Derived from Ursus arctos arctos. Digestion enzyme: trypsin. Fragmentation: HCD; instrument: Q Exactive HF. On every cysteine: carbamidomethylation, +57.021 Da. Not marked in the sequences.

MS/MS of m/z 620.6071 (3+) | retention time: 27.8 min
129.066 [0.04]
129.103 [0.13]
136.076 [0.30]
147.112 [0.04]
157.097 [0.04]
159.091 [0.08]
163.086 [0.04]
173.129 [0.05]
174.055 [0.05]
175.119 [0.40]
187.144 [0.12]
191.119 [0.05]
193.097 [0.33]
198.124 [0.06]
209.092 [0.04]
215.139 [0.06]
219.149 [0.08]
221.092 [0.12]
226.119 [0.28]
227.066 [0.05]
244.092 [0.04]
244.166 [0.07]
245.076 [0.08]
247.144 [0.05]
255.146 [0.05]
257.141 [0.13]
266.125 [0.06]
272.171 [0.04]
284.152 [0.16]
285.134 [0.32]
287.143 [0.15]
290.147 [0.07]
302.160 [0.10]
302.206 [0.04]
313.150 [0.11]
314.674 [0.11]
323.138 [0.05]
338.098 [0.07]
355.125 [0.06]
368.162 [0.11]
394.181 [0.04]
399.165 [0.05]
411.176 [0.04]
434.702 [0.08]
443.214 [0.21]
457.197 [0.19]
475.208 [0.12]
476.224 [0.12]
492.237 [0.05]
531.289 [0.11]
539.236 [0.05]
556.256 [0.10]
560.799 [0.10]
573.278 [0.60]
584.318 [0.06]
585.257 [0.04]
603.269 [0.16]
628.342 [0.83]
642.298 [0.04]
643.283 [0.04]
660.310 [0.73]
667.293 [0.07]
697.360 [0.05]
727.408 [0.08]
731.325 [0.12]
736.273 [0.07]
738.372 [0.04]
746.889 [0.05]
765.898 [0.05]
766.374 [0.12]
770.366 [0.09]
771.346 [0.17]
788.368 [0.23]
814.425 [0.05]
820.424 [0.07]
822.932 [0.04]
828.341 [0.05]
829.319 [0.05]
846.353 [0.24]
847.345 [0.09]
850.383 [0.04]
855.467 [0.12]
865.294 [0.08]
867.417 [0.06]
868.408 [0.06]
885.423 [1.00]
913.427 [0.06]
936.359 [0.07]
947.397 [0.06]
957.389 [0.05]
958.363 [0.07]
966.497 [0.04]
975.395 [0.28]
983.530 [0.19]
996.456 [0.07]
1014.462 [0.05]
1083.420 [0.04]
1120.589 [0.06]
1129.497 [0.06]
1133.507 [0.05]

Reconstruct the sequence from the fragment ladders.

The precursor appears at m/z 620.6071 with charge 3+; its neutral mass is 1858.799 Da.

With water plus a proton (19.018) as the starting point, the y ladder from the C-terminus reads:
y1 175.119: +156.101 = R
y2 290.147: +115.028 = D
y3 476.224: +186.077 = W
y4 573.278: +97.054 = P
y5 660.310: +87.032 = S
y6 788.368: +128.058 = Q
y7 885.423: +97.055 = P
y8 1014.462: +129.039 = E
y9 1129.497: +115.035 = D
From the last y ion up to MH+: 730.31 = unidentified residues

The b ions, taken from the N-terminus, build up from a proton (1.007):
b2 285.134: +284.127 = a gap (could be F + H, in either order)
b3 475.208: +190.074 = W(+3.99)
b4 603.269: +128.061 = Q
b5 731.325: +128.056 = Q
b6 846.353: +115.028 = D
b7 975.395: +129.042 = E

The steps fix {284.127}W[+3.9949]QQDEPQSPWDR, where a mass stands for residues that they leave open.

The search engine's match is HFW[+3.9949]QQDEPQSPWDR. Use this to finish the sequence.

284.127: HF, 284.127 by calculation
Its calculated mass is 1858.802 Da, and the precursor gives 1858.799.

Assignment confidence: probable
Identified fragments: immonium W 159.091, y1 175.119, int. PQ-CO 198.124, int. PQ 226.119, int. DE-H2O 227.066, int. QD 244.092, int. DE 245.076, a2 257.141, b2 285.134, y4^2 287.143, y2 290.147, int. PQS 313.150, int. PWD 399.165, y7-NH3^2 434.702, y7^2 443.214, b3-H2O 457.197, b3 475.208, y3 476.224, y4-NH3 556.256, y4 573.278, b4-H2O 585.257, b4 603.269, y5-H2O 642.298, y5-NH3 643.283, y5 660.310, b5 731.325, y6-NH3 771.346, y6 788.368, b6-H2O 828.341, b6-NH3 829.319, b6 846.353, y7-H2O 867.417, y7 885.423, a7 947.397, b7-H2O 957.389, b7-NH3 958.363, b7 975.395, y8-H2O 996.456, y8 1014.462, y9 1129.497